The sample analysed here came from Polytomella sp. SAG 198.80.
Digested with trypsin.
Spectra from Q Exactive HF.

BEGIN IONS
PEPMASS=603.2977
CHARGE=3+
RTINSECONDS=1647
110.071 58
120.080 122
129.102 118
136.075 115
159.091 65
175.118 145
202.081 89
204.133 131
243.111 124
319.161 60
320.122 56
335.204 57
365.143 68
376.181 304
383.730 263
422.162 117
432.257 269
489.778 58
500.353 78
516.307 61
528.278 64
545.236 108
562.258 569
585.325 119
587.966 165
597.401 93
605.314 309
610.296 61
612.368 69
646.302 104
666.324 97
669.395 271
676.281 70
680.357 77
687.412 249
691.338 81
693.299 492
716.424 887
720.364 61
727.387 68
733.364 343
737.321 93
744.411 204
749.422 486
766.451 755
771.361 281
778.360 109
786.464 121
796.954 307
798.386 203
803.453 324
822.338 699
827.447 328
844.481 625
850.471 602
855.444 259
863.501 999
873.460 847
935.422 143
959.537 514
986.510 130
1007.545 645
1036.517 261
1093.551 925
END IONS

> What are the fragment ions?
204.13 y2+ +GK; 319.16 y3+ +D; 376.18 y4+ +G; 562.26 y5+ +W; 693.30 y6+ +M; 822.34 y7+ +E; 935.42 y8+ +L; 744.41 b7+; 873.46 b8+ +E; 129.10 y1-H2O+; 545.24 y5-NH3+; 676.28 y6-NH3+; 612.37 b6-H2O+; 727.39 b7-NH3+; 855.44 b8-H2O+; 716.42 a7+; 159.09 imm(W)

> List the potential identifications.
KVLTSTNELEMWGDGK
Chance of being right: 99%

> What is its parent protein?
NAD-dependent epimerase/dehydratase domain-containing protein (PPAR00522_LOCUS17424, A0A7S0VEM3, Polytomella parva), residues 233 to 248.